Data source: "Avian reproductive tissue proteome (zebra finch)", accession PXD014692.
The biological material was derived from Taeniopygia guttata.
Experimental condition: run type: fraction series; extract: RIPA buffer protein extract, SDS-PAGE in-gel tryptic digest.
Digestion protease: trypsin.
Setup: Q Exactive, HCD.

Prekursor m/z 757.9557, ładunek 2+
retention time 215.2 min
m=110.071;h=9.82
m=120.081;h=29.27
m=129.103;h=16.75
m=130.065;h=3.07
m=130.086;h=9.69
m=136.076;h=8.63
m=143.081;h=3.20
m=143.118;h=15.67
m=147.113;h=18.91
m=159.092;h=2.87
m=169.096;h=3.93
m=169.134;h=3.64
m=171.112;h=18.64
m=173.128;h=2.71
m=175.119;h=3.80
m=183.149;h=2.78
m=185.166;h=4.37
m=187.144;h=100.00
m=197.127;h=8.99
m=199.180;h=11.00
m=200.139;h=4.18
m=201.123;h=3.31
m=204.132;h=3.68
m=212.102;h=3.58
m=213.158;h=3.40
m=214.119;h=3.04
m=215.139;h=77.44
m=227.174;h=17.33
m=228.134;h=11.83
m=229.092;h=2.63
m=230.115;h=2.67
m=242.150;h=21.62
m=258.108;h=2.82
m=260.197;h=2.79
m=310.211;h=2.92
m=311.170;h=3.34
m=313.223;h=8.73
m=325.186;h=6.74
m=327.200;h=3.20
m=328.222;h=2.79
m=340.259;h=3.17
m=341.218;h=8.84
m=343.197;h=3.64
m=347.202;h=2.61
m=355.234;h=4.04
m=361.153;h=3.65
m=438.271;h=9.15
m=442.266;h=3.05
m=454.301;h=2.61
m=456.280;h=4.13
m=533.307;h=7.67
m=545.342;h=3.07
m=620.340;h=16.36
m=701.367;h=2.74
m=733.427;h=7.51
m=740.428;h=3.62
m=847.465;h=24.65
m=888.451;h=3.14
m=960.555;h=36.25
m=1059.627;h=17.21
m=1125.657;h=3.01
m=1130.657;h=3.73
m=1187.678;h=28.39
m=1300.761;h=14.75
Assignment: TLLGAVLNISC[+57.0215]LLK 99%
PTMs: carbamidomethylation on C11
Chemical formula: C68H123N17O19S
Monoisotopic mass: 1513.8902 Da
Precursor error: +4.4 ppm
Intensity explained: 80%
Source protein: Ubiquitin conjugation factor E4 A (UBE4A, H0YPA2)
Location: 332-345
Species: Taeniopygia guttata
Measured neutral mass: 1513.897 Da
Order taken from the database: T1-L2, C11-L12
Labelled peaks: y1-H2O 129.103; y1-NH3 130.086; int(LG-CO) 143.118; y1 147.113; int(LG) 171.112; int(IS-CO) 173.128; int(VL-CO) 185.166; a2 187.144; b2-H2O 197.127; int(LL-CO) 199.180; int(LN-CO) 200.139; int(IS) 201.123; int(VL) 213.158; b2 215.139; int(LL) 227.174; int(LN) 228.134; int(LGA) 242.150; y2 260.197; b3-H2O 310.211; int(VLN) 327.200; b3 328.222; int(LNI) 341.218; int(LLGA) 355.234; int(ISC[+57.0215]) 361.153; b5-H2O 438.271; b5 456.280; y4 533.307; y5 620.340; y6 733.427; y7 847.465; y8 960.555; y9 1059.627; y10 1130.657; y11 1187.678; y12 1300.761